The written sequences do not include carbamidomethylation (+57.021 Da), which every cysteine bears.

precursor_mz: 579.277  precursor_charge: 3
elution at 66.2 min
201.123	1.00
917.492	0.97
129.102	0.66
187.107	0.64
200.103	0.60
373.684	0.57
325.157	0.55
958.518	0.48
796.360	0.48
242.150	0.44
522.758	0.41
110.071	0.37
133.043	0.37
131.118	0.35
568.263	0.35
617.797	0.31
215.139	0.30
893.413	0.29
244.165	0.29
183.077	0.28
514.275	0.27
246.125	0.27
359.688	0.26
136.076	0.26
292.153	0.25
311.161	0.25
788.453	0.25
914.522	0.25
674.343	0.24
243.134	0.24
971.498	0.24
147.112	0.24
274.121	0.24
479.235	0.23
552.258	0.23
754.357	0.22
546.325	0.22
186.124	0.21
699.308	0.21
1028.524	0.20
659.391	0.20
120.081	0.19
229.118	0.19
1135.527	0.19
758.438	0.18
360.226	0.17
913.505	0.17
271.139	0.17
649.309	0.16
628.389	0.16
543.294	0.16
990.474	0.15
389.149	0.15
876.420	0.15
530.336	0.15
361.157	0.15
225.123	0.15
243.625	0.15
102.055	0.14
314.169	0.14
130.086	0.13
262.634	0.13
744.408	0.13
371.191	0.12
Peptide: DLCLVSSCEYKHPK
P(correct): 85%
Other possibilities: nothing close
Calculated monoisotopic mass: 1734.8069 Da
Source protein: Microtubule-associated protein 1B (MAP1B, P46821)
Protein's organism: Homo sapiens
Measured neutral mass: 1734.809 Da
Specificity: one end was not made by the enzyme
Residues whose order the peaks leave open: D1-L2, S6-H12
Ion assignments: 201.123 is a2 | 129.102 is y1-H2O | 110.071 is immonium H | 133.043 is immonium C(cam) | 568.263 is y9^2+ | 617.797 is y10^2+ | 244.165 is y2 | 136.076 is immonium Y | 674.343 is y11^2+ | 147.112 is y1 | 754.357 is y12^2+ | 229.118 is b2 | 1135.527 is y9 | 389.149 is b3 | 361.157 is a3 | 102.055 is immonium E | 130.086 is y1-NH3

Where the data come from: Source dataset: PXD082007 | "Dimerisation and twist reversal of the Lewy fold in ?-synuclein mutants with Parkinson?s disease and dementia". Sample species: Homo sapiens. The enzyme used for digestion was trypsin. The method of fragmentation was HCD.